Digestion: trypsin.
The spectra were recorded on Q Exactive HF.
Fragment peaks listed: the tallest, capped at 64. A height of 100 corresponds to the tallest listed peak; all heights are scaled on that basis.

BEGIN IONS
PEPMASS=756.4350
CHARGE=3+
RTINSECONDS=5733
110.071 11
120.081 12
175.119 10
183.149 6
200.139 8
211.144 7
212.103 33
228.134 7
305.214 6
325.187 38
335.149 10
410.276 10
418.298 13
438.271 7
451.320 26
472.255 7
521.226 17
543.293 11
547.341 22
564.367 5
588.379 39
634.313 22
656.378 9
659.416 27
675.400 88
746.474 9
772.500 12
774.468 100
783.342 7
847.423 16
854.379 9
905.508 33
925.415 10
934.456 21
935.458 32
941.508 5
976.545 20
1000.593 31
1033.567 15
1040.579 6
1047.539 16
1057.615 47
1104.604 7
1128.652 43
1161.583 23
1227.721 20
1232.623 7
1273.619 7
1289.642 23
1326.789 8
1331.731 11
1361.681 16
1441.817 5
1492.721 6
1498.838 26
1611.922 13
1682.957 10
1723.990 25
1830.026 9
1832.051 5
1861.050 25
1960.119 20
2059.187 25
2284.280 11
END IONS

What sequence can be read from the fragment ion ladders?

The precursor sits at m/z 756.4350 with charge 3+, so the neutral mass is 2266.283 Da.

Here is the y series, read from the C-terminus and starting from water plus a proton (19.018):
y1 451.320: +432.302 = K(+304.21)
y2 588.379: +137.059 = H
y3 659.416: +71.037 = A
y4 772.500: +113.084 = L/I
y6 1000.593: +228.093 = a gap that fits D + L/I, or E + V, or M + P, or N + N (order open)
y7 1057.615: +57.022 = G
y8 1128.652: +71.037 = A
y9 1227.721: +99.069 = V
y10 1326.789: +99.068 = V
y11 1441.817: +115.028 = D
y12 1498.838: +57.021 = G
y13 1611.922: +113.084 = L/I
y14 1682.957: +71.035 = A
y15 1830.026: +147.069 = F
Step from the last y ion to MH+: 437.26 = a gap, left open

Stepping through the b ions from the N-terminus, beginning from a proton (1.007):
b2 211.144: +210.137 = a gap that fits L/I + P (order open)
b3 325.187: +114.043 = N
b4 438.271: +113.084 = L/I
b6 656.378: +218.107 = a gap that fits A + F (order open)
b? 941.508: +285.130 = a gap that fits E + R, or V + W (order open)
b? 1040.579: +99.071 = V

Putting the steps together: [210.137 Da]NLFALGDVVAG[228.093 Da]LAHK[TMTpro]. This is not a full sequence. Mass does not tell L from I, so L stands for either.

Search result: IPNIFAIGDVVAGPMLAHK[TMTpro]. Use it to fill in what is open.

210.137 = IP (calculated 210.137)
228.093 = PM (calculated 228.093)
Its calculated mass is 2266.283 Da, and the precursor gives 2266.283.

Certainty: 0.99
Identified fragments: [(451.320, "y1+"), (588.379, "y2+"), (659.416, "y3+"), (772.500, "y4+"), (1000.593, "y6+"), (1057.615, "y7+"), (1128.652, "y8+"), (1227.721, "y9+"), (1326.789, "y10+"), (1441.817, "y11+"), (1498.838, "y12+"), (1611.922, "y13+"), (1682.957, "y14+"), (1830.026, "y15+"), (211.144, "b2+"), (325.187, "b3+"), (438.271, "b4+"), (656.378, "b6+"), (941.508, "b9+"), (1040.579, "b10+"), (183.149, "a2+"), (410.276, "a4+"), (228.134, "internal-VAG"), (472.255, "internal-PNIF"), (543.293, "internal-PNIFA"), (110.071, "imm(H)"), (120.081, "imm(F)"), (305.214, "whole tag")]